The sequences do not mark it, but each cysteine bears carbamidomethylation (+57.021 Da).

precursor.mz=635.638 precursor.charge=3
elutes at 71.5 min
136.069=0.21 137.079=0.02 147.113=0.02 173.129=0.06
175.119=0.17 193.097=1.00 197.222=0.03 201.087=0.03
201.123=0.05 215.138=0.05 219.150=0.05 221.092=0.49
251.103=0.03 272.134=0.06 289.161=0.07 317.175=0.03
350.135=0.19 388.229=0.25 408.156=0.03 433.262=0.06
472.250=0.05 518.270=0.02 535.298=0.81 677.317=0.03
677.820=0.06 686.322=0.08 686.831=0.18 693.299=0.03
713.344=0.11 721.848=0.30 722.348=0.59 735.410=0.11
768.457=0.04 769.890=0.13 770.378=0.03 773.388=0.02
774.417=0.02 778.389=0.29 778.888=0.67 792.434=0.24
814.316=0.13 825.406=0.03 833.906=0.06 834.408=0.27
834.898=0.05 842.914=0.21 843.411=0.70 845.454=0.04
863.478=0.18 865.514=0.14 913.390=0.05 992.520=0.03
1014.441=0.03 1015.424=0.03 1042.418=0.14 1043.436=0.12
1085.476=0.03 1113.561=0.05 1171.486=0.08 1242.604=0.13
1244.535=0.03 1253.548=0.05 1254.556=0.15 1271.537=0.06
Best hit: GYELAEEVEAGTVFVNR + a sodium ion in place of a proton (+21.982 Da) (site open)
Reliability: fairly high, 90%
Measured neutral mass: 1903.892 Da
Labelled peaks:
internal TV-CO: 173.13
y1: 175.12
a2: 193.10
internal AE: 201.09
internal TV: 201.12
b2: 221.09
y2-NH3: 272.13
y2: 289.16
b3: 350.14
y3: 388.23
y4-NH3: 518.27
y4: 535.30
y12-H2O²⁺: 677.32
y12-NH3²⁺: 677.82
y12²⁺: 686.32
y13-NH3²⁺: 713.34
y13²⁺: 721.85
y6: 735.41
y7-H2O: 774.42
y14²⁺: 778.39
y7: 792.43
b7: 814.32
y15-H2O²⁺: 833.91
y15-NH3²⁺: 834.41
y15²⁺: 842.91
y8-H2O: 845.45
y8: 863.48
b8: 913.39
y9: 992.52
a9: 1014.44
b9: 1042.42
y11: 1242.60
b12-H2O: 1253.55
b12: 1271.54

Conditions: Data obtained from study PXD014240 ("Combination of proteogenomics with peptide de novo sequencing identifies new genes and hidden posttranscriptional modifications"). Sample organism: Sordaria macrospora. Sample details: strain: R19027 (wild type); genotype: wild type; genome: PRJNA391581; material: mycelium; time: 7 days; medium: BMM liquid medium; method: trypsin digestion, pH 8. Protein digestion was performed with trypsin.